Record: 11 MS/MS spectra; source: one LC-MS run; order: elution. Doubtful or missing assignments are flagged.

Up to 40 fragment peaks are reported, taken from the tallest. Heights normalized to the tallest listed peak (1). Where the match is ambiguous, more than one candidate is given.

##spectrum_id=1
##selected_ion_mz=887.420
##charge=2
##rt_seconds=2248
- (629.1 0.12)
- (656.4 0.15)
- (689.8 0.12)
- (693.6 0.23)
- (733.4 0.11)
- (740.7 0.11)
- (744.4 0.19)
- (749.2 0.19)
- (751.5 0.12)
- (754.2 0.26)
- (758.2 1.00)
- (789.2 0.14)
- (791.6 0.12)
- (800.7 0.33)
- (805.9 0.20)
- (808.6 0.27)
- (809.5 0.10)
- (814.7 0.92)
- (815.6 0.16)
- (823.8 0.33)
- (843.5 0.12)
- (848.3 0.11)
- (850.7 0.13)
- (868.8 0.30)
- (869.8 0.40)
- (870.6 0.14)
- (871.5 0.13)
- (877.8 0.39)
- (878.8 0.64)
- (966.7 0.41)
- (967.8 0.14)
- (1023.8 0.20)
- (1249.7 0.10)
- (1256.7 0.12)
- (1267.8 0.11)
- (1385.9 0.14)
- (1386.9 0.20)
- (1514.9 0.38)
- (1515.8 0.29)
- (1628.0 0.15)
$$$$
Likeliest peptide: YSQKEDRYE[+57.0215]EEIK
Probability correct: 0.30
Other contenders: YSQKED[+57.0215]RYEEEIK (prob. 0.20); YSQKE[+57.0215]DRYEEEIK (prob. 0.15)
The doubt is over which residue is modified.
Precursor neutral mass: 1772.825 Da
Peak assignments, assuming the first:
b9++ 629.1
b10++ 693.6
b6 751.5
b11++ 758.2
b12++ 814.7
y6-NH3 850.7
prec-H2O++ 878.8
y7 1023.8
y9-H2O 1249.7
b9 1256.7
y9 1267.8
b10 1385.9
b11 1514.9
b11 isotope 1515.8
b12 1628.0

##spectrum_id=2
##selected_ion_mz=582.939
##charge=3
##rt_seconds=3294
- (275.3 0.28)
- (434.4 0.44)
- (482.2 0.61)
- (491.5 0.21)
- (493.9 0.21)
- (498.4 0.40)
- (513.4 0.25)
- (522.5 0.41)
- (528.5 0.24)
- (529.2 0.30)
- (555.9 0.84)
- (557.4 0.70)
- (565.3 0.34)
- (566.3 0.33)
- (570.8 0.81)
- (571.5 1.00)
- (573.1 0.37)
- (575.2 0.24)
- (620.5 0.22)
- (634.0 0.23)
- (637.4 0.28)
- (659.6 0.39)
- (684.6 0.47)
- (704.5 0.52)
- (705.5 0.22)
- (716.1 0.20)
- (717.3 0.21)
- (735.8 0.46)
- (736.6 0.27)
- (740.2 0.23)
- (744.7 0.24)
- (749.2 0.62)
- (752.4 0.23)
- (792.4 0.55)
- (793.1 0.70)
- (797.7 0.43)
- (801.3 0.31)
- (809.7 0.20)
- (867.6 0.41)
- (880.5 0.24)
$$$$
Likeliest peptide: YSEKEDKYEE[+57.0215]EIK
Probability correct: 0.35
Other contenders: YSEKEDKYEEE[+57.0215]IK (prob. 0.35)
The doubt is over which residue is modified.
Precursor neutral mass: 1745.795 Da
Peak assignments, assuming the first:
y6++ 434.4
y7++ 498.4
b8-H2O++ 513.4
b8++ 522.5
y8++ 555.9
y4 575.2
y9++ 620.5
b5 637.4
y10++ 684.6
y5 704.5
y5 isotope 705.5
b11++ 744.7
y11++ 749.2
b6 752.4
b12++ 801.3
y6 867.6
b7 880.5

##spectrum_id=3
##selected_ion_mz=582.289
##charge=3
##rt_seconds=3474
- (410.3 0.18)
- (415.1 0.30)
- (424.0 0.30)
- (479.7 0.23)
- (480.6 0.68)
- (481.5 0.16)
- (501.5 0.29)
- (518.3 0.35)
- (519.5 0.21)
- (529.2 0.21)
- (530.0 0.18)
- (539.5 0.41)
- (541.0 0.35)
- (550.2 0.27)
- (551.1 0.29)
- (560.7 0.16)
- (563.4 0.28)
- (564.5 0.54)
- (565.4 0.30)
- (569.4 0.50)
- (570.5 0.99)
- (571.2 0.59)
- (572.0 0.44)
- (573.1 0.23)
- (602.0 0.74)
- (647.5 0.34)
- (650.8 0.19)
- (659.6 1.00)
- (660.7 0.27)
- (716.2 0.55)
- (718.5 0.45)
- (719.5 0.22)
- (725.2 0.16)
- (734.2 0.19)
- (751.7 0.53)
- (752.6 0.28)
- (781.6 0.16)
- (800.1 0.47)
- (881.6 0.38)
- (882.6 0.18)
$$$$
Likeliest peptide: ENAIDRAEQAEAD[+57.0215]KK
Probability correct: 0.30
Other contenders: ENALDRAEQAEAD[+57.0215]KK (prob. 0.30); ENAIDRAEQAEADK[+57.0215]K (prob. 0.05)
Precursor neutral mass: 1743.845 Da
Peak assignments, assuming the first:
b4-H2O 410.3
y7++ 424.0
y4-NH3 or y13+++ 501.5
y4 518.3
y14+++ 539.5
b10++ 550.2
y10++ 602.0
y5 647.5
y11++ 659.6
y12++ 716.2
y6 718.5
y6 isotope 719.5
y13++ 751.7
b14++ 800.1

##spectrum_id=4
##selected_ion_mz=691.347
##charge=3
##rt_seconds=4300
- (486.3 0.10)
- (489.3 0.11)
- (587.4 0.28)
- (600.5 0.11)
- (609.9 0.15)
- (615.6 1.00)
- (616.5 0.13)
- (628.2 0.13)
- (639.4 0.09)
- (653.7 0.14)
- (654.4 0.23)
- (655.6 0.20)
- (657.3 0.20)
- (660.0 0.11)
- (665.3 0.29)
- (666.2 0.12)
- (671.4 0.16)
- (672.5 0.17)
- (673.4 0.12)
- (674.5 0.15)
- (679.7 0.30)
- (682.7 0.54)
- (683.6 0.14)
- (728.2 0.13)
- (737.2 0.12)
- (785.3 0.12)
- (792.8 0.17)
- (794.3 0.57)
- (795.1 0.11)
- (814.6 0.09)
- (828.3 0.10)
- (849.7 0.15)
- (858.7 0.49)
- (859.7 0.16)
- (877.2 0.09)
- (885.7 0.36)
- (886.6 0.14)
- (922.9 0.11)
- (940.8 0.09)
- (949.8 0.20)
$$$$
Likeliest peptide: LDKENALDRAEQAEAE[+14.0157]QK
Probability correct: 0.75
Other contenders: LDKENALDRAEQAE[+14.0157]AEQK (prob. 0.05)
The doubt is over which residue is modified.
Precursor neutral mass: 2071.019 Da
Peak assignments, assuming the first:
b4 486.3
y4 489.3
y10++ 587.4
y16+++ 615.6
b6 671.4
y13++ 737.2
y14++ 794.3
y15++ 858.7

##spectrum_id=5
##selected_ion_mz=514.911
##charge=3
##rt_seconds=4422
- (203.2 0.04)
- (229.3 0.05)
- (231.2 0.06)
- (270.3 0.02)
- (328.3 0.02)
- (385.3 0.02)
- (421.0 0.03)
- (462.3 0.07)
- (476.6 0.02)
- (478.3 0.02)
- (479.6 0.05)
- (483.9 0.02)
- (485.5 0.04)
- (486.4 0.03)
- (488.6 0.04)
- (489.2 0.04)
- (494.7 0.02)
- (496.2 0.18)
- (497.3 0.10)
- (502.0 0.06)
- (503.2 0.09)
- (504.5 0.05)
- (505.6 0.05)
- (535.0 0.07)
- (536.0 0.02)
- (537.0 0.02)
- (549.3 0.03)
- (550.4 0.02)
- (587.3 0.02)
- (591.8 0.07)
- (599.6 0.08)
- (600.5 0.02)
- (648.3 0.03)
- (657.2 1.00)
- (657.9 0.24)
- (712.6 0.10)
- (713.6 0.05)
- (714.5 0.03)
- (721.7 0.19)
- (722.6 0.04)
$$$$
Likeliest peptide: TEDEVEKYSESVK
Probability correct: 0.99
Other contenders: n/a
Precursor neutral mass: 1541.711 Da | Termini: one end was not made by the enzyme
Peak assignments:
a2 203.2
b2 231.2
y7++ 421.0
y4 462.3
y8++ 485.5
y9++ 535.0
y5 549.3
y10++ 599.6
y11++ 657.2
y6 or y12-H2O++ 712.6
y12++ 721.7

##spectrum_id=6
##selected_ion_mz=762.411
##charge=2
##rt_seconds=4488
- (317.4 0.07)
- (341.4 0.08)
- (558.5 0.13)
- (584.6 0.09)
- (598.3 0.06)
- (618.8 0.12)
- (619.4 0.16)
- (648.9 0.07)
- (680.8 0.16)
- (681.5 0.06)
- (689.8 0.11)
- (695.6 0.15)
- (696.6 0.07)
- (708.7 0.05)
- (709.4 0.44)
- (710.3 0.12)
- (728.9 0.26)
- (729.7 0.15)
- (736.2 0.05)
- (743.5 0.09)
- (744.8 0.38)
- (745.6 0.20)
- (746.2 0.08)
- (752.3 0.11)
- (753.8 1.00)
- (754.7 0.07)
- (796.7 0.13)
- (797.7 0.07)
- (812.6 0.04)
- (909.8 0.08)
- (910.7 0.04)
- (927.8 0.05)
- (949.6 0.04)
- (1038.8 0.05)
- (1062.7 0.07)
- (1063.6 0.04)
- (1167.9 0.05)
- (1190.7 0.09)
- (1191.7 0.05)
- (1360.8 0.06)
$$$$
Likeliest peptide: QVEEELTHLQK[+42.0106]K
Probability correct: 0.90
Other contenders: n/a
Precursor neutral mass: 1522.807 Da
Peak assignments:
y2 317.4
y4 558.5
y9++ 584.6
b5-NH3 598.3
y10++ 648.9
b11++ or y11-H2O++ 689.8
y5 695.6
y5 isotope 696.6
prec-H2O++ 753.8
y6 796.7
y6 isotope 797.7
b7-NH3 812.6
y7 909.8
y7 isotope 910.7
b8-NH3 949.6
y8 1038.8
b9-NH3 1062.7
b9-NH3 isotope 1063.6
y9 1167.9
b10-NH3 1190.7
b10-NH3 isotope 1191.7
b11-NH3 1360.8

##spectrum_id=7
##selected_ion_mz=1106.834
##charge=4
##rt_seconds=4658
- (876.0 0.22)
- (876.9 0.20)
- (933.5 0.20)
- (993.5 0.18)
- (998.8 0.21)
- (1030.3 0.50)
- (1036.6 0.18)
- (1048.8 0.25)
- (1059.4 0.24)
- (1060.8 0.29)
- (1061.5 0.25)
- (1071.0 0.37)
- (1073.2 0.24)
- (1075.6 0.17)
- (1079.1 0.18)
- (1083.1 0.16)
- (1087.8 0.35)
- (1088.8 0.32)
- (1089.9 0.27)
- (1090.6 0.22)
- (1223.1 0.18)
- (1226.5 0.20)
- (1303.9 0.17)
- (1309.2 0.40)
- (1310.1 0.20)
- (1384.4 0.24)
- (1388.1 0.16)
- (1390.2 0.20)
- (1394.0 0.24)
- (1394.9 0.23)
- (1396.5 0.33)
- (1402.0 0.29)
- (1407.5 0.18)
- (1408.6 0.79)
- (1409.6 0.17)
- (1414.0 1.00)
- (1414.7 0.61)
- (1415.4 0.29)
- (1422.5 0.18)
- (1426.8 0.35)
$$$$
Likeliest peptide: none found
Precursor neutral mass: 4423.307 Da

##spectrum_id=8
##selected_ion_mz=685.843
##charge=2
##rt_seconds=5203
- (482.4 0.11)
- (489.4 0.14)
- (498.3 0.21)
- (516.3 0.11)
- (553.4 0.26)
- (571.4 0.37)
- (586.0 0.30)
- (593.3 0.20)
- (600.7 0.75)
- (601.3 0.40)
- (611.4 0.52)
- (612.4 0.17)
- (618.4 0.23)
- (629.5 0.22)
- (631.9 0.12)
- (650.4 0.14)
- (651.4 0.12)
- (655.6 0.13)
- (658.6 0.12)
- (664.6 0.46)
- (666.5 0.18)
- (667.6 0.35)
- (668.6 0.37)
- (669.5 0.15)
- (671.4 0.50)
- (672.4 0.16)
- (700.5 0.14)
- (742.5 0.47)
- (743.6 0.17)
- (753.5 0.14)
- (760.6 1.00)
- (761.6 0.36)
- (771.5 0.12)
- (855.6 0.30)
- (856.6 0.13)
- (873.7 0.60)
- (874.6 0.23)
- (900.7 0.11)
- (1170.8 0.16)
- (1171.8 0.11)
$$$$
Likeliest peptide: AEDSLLAAE[-18.0106]EAAAK
Probability correct: 0.60
Other contenders: AEDSLLAAEE[-18.0106]AAAK (prob. 0.15); AED[-18.0106]SLLAAEEAAAK (prob. 0.05)
The doubt is over which residue is modified.
Precursor neutral mass: 1369.671 Da
Peak assignments, assuming the first:
y5 489.4
b5-H2O 498.3
b5 516.3
y12++ 586.0
b6-H2O 611.4
b6-H2O isotope 612.4
b6 629.5
y13++ 650.4
y7 671.4
y7 isotope 672.4
b7 700.5
y8 742.5
y8 isotope 743.6
b8-H2O 753.5
b8 771.5
y9 855.6
y9 isotope 856.6
y12 1170.8
y12 isotope 1171.8

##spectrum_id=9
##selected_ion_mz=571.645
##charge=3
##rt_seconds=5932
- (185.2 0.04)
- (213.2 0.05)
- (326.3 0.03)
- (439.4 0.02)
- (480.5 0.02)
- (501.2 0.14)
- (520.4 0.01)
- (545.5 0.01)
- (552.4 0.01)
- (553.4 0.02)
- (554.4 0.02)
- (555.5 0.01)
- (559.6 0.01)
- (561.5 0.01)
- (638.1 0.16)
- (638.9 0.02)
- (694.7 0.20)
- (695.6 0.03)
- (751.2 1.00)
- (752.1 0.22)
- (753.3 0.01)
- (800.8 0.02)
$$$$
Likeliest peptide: LVILEGELERAE[+57.0215]ER
Probability correct: 0.15
Other contenders: LVILEGELERAEE[+57.0215]R (prob. 0.15); LVILEGELE[+57.0215]RAEER (prob. 0.05)
The doubt is over which residue is modified.
Precursor neutral mass: 1711.913 Da
Peak assignments, assuming the first:
a2 185.2
b2 213.2
b3 326.3
y12+++ 501.2
y10++ 638.1
y11++ 694.7
y12++ 751.2

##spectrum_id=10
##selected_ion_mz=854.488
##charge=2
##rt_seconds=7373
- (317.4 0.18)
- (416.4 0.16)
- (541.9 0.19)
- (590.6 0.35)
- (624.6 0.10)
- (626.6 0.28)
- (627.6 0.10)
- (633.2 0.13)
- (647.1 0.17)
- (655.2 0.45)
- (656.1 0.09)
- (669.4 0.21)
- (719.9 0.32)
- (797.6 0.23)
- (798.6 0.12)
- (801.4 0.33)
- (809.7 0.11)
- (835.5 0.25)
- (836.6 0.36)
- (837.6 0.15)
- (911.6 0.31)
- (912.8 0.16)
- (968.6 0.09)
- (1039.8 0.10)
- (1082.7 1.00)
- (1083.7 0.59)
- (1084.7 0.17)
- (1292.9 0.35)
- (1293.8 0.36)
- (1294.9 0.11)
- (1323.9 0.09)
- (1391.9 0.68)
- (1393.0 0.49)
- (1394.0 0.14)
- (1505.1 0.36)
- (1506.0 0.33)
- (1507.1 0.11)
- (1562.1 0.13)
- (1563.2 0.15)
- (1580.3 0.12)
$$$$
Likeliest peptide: [+27.9949]-IEEIRLEGNPIVLGK
Probability correct: 0.85
Other contenders: n/a
Precursor neutral mass: 1706.961 Da
Peak assignments:
y3 317.4
y4 416.4
b9++ 541.9
b10++ 590.6
y6 626.6
y6 isotope 627.6
b11++ 647.1
y12++ 655.2
b5 669.4
y13++ 719.9
y8 797.6
y8 isotope 798.6
b7 911.6
b7 isotope 912.8
b8 968.6
y10 1039.8
b9 1082.7
b9 isotope 1083.7
b11 1292.9
b11 isotope 1293.8
b12 1391.9
b12 isotope 1393.0
b13 1505.1
b13 isotope 1506.0
b14 1562.1
b14 isotope 1563.2

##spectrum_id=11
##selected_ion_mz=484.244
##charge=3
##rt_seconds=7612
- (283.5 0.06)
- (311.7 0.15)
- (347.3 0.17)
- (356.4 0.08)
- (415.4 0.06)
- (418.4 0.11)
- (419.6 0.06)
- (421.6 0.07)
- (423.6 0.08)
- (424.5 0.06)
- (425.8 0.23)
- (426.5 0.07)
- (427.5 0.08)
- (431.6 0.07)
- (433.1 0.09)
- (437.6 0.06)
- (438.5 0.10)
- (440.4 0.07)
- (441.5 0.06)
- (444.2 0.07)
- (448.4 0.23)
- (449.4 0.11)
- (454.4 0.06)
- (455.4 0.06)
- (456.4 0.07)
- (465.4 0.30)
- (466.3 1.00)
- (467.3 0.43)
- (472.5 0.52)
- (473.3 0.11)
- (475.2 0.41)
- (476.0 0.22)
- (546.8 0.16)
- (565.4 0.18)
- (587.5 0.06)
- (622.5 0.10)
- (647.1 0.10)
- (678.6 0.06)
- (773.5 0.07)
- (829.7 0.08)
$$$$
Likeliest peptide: ASSIIDELFQD[+57.0215]R
Probability correct: 0.70
Other contenders: n/a
Precursor neutral mass: 1449.710 Da
Peak assignments:
y4++ 311.7
y2 347.3
b8++ 415.4
y6++ 433.1
b5-H2O 454.4
b5 472.5
y3 475.2
y8++ 546.8
b6 587.5
y4 622.5
y10++ 647.1
b8 829.7

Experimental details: Species: Homo sapiens. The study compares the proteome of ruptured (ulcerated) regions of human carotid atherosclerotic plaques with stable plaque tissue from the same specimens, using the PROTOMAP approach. Sample details: material: carotid atherosclerotic plaque tissue; clinical group: carotid atherosclerosis; method: SDS-PAGE in-gel tryptic digest, label-free LC-MS/MS; fraction: gel band 14. Proteolysis: trypsin. Peptides were fragmented with CID. Fragment m/z values are accurate only to about 0.5.